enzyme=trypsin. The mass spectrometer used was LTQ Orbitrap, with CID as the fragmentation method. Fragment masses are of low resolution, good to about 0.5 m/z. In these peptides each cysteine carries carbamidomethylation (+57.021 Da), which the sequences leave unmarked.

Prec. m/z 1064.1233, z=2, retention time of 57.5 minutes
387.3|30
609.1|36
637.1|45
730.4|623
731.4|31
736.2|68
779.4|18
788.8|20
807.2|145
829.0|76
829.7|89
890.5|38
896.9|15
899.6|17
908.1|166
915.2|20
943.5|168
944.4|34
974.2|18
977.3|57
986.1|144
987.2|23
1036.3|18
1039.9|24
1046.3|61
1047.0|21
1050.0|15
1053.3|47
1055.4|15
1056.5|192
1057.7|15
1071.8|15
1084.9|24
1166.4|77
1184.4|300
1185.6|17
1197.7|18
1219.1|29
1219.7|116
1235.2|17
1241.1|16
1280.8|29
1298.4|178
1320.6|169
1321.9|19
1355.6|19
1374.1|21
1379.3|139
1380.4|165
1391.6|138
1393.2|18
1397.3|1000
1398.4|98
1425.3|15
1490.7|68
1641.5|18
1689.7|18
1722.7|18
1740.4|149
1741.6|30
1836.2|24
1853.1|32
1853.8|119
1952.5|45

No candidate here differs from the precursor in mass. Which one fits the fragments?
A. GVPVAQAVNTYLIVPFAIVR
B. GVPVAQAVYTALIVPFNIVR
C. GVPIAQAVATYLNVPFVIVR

C
The b and y ions that match come to 5 for A, 5 for B and 21 for C.

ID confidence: very high
Fragment annotation:
| m/z | ion |
|---|---|
| 387.3 | y(3) |
| 730.4 | y(6) |
| 829.7 | y(7) |
| 943.5 | y(8) |
| 1056.5 | y(9) |
| 1219.7 | y(10) |
| 1320.6 | y(11) |
| 1391.6 | y(12) |
| 1490.7 | y(13) |
| 986.1 | y(18)++ |
| 637.1 | b(7) |
| 736.2 | b(8) |
| 807.2 | b(9) |
| 908.1 | b(10) |
| 1184.4 | b(12) |
| 1298.4 | b(13) |
| 1397.3 | b(14) |
| 1853.8 | b(18) |
| 890.5 | b(10)-H2O |
| 1053.3 | b(11)-H2O |
| 1166.4 | b(12)-H2O |
| 1380.4 | b(14)-NH3 |
| 609.1 | a(7) |
| 731.4 | y(6) M+1 |
| 944.4 | y(8) M+1 |
| 1057.7 | y(9) M+1 |
| 1185.6 | b(12) M+1 |
| 1398.4 | b(14) M+1 |